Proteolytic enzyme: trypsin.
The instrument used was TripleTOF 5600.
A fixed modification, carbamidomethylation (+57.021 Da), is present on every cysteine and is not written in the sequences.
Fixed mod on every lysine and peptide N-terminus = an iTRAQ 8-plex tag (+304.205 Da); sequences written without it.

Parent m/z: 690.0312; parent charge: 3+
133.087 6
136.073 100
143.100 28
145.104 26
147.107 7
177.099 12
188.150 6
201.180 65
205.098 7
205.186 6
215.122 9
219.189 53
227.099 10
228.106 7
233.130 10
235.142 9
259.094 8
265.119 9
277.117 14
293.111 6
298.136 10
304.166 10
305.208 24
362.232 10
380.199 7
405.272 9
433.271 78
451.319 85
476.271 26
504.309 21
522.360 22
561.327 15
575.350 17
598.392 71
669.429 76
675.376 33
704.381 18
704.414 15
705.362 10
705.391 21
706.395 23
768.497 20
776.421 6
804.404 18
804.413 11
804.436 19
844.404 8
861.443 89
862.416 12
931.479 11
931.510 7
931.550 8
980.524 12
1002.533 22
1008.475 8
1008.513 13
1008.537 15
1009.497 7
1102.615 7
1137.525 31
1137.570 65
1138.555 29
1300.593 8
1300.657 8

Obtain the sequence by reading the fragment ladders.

With a charge of 3+, the precursor at m/z 690.0312 amounts to 2067.072 Da as a neutral molecule.

y-ion series, C-terminus onward, starting at 19.018 (water plus a proton):
y1 451.319: +432.301 = K(+304.21)
y2 598.392: +147.073 = F
y3 669.429: +71.037 = A
y4 768.497: +99.068 = V
y5 931.550: +163.053 = Y
End of the y ladder to MH+: 1136.53 = a gap, left open

b series, read from the N-terminus, starting from a proton (1.007):
b1 433.271: +432.264 = Q with the terminal +304.21
b2 504.309: +71.038 = A
b3 561.327: +57.018 = G
b4 675.376: +114.049 = N
b5 804.413: +129.037 = E
b6 861.443: +57.030 = G
b7 1008.513: +147.070 = F
b8 1137.570: +129.057 = E

The peptide comes out as QAGNEGFEYVAFK, calculated mass 2067.089 Da.

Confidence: 99%
Fragment ions: [(136.073, "imm. Y"), (861.443, "b6"), (451.319, "y1"), (433.271, "b1"), (669.429, "y3"), (598.392, "y2"), (1137.570, "b8"), (675.376, "b4"), (504.309, "b2"), (768.497, "y4"), (561.327, "b3"), (277.117, "internal FE"), (1008.513, "b7"), (804.413, "b5"), (405.272, "a1"), (844.404, "b6-17"), (1300.593, "b9"), (931.550, "y5"), (205.098, "internal GF"), (776.421, "a5")]